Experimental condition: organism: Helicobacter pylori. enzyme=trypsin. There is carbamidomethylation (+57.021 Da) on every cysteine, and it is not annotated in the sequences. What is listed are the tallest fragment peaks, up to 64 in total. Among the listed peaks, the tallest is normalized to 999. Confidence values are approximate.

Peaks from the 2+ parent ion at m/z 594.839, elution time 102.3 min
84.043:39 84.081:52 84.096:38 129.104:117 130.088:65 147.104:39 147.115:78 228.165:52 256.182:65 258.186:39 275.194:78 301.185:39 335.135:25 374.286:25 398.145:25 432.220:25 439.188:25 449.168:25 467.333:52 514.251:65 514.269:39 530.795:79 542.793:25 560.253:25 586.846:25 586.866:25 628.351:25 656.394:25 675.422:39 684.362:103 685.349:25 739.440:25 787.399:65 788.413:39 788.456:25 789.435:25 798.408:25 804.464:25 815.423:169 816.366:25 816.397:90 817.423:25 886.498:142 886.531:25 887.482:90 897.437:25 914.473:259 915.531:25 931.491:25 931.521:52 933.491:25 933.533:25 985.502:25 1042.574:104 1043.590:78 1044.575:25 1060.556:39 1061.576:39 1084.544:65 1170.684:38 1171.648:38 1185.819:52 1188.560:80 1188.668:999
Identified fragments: parent = 1188.668 | b8 = 914.473 | b7 = 815.423 | y1-H2O = 129.104 | b9 = 1042.574 | b6 = 684.362 | y1 = 147.115 | b9 M+1 = 1043.590 | y1-NH3 = 130.088 | b2 = 256.182 | immonium K-NH3 = 84.081 | immonium E-H2O = 84.043 | y2-NH3 = 258.186 | b4 = 514.269 | y6 = 675.422 | y3 = 374.286 | b7-NH3 = 798.408 | y7 = 804.464 | b8-NH3 = 897.437 | y8-H2O = 915.531 | y8 = 933.491
Possible identities:
1) VREELGMVKK, probability 99%
Mods: none
Molecular formula: C51H93N15O15S
Calculated mass: 1187.6696 Da
Matched intensity: 57%
Order not fixed by the main ion series: V1-R2, L5-G6